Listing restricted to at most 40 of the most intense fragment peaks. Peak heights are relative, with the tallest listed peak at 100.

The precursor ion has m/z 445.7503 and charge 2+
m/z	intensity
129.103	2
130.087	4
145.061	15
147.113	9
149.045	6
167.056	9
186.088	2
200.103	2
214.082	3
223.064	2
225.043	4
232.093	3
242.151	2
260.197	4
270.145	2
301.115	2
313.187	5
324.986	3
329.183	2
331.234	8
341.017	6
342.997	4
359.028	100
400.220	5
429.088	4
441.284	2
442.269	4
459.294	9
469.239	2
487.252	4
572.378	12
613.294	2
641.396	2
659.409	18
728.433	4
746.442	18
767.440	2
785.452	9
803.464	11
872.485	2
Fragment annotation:
| m/z | ion |
|---|---|
| 129.103 | y1-H2O |
| 130.087 | y1-NH3 |
| 145.061 | b2 |
| 147.113 | y1 |
| 200.103 | internal QA |
| 214.082 | b3-H2O |
| 232.093 | b3 |
| 242.151 | internal LQ |
| 260.197 | y2 |
| 301.115 | b4-H2O |
| 313.187 | internal LQA |
| 329.183 | internal SLQ |
| 331.234 | y3 |
| 400.220 | internal SLQA |
| 441.284 | y4-H2O |
| 442.269 | y4-NH3 |
| 459.294 | y4 |
| 572.378 | y5 |
| 613.294 | b7-H2O |
| 641.396 | y6-H2O |
| 659.409 | y6 |
| 728.433 | y7-H2O |
| 746.442 | y7 |
| 785.452 | y8-H2O |
| 803.464 | y8 |
Best candidate: SGSSLQAIK
Est. probability: 99%
Elemental formula: C37H67N11O14
Monoisotopic mass: 889.4869 Da
Backbone bonds with an ion: 8 of 8

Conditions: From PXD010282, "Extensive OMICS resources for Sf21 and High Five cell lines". Organisms in this study: Spodoptera frugiperda and Trichoplusia ni. Digestion: trypsin. These are deconvoluted peaks, so an ion of higher charge, the precursor included, can appear at its 1+ m/z.